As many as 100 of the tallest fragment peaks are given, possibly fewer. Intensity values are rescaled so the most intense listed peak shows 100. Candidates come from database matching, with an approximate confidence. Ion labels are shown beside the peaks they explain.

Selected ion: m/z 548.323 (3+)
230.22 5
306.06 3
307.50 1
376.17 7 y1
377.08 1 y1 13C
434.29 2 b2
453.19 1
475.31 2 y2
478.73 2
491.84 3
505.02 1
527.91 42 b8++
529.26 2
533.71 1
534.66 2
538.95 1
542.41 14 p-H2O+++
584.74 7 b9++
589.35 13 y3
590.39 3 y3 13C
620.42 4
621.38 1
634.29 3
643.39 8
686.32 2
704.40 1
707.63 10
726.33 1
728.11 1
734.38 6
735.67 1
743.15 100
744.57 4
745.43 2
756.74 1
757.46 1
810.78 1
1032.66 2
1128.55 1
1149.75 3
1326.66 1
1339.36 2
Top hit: [+229.1629]-GFLSGLLDNVK[+229.1629] plus a sodium ion in place of a proton (+21.982 Da), site not determined
Confidence in the match: weak
Precursor neutral mass: 1641.947 Da

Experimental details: The sample is from Homo sapiens. The study introduces iDAPT, a combined transposase/peroxidase method that tags DNA and proteins at accessible chromatin, and uses iDAPT-MS to identify proteins bound to open chromatin. It was applied to human leukemia cell lines, including granulocytic differentiation of acute promyelocytic leukemia cells. Conditions are multiplexed by TMT labelling within each run. Sample conditions: material: nuclear lysate; extract: streptavidin enrichment of biotin-tagged chromatin proteins. Digested with trypsin. Which instrument and fragmentation? LTQ Orbitrap and CID. Fragment masses are of low resolution, good to about 0.5 m/z.